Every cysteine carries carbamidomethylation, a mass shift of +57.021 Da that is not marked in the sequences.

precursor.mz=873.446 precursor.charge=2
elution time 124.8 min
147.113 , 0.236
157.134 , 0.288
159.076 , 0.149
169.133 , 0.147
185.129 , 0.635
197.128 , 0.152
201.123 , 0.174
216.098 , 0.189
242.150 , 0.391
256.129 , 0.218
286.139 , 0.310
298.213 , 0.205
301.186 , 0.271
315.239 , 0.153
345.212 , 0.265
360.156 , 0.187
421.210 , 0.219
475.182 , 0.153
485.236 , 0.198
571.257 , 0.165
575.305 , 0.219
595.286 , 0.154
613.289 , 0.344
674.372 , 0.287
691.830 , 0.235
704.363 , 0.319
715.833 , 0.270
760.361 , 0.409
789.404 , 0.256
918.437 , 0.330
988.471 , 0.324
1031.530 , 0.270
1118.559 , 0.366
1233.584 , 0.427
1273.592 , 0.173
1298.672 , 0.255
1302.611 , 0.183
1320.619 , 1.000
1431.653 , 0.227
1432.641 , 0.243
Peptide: LALQSN(deam)SLEDVEDLAK
P(correct): 0.99
Molecular formula: C74H124N18O30 | Share of listed intensity explained: 54% | Backbone bonds with an ion: 11 of 15 | Order not shown by the fragments: L1-A2, E12-A15
Fragment assignments:
147.113,y1
157.134,a2
185.129,b2
201.123,y2-NH3
216.098,QS internal
242.150,LQ internal
298.213,b3
575.305,y5
674.372,y6
715.833,y13-H2O++
789.404,y7
918.437,y8
1031.530,y9
1118.559,y10
1233.584,y11
1302.611,y12-H2O
1320.619,y12
1431.653,y13-NH3

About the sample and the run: The sample: organism: Bdellovibrio bacteriovorus; material: cells; extract: whole cell extract; method: Q Exactive, HCD, 120 min gradient. Enzymatic digestion was performed using trypsin. Fragmentation method: HCD.